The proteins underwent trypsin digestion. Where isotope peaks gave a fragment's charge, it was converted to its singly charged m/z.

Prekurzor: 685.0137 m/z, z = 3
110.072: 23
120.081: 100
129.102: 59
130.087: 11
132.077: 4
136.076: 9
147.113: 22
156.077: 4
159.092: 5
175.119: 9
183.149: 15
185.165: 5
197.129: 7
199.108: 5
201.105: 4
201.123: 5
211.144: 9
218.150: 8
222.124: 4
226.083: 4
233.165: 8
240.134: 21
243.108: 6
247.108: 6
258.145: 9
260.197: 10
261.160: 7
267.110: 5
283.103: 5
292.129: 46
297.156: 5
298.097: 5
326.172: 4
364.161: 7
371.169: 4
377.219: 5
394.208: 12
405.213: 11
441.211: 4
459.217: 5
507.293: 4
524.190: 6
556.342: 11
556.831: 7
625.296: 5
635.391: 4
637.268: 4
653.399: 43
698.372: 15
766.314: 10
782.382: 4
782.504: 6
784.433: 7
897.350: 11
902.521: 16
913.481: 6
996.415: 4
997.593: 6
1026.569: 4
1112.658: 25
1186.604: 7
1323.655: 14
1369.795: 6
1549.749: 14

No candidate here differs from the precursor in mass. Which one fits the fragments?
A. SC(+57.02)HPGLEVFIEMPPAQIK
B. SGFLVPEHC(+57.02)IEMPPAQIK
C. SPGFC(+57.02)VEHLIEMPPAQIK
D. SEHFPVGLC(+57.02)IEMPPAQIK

B

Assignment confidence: near certain
Peak annotations: 147.11 [y1] | 260.20 [y2] | 556.34 [y5] | 653.40 [y6] | 784.43 [y7] | 913.48 [y8] | 1026.57 [y9] | 1186.60 [y10] | 1323.66 [y11] | 1549.75 [y13] | 292.13 [b3] | 405.21 [b4] | 129.10 [y1-H2O] | 130.09 [y1-NH3] | 377.22 [a4] | 197.13 [int(VP)] | 233.17 [int(FL-CO)] | 261.16 [int(FL)] | 267.11 [int(EH)] | 297.16 [int(PAQ)] | 298.10 [int(HC(+57.02))] | 326.17 [int(VPE)] | 364.16 [int(PEH)] | 394.21 [int(PPAQ)] | 507.29 [int(PPAQI)] | 524.19 [int(PEHC(+57.02))] | 766.31 [int(PEHC(+57.02)IE)] | 110.07 [immonium H] | 120.08 [immonium F]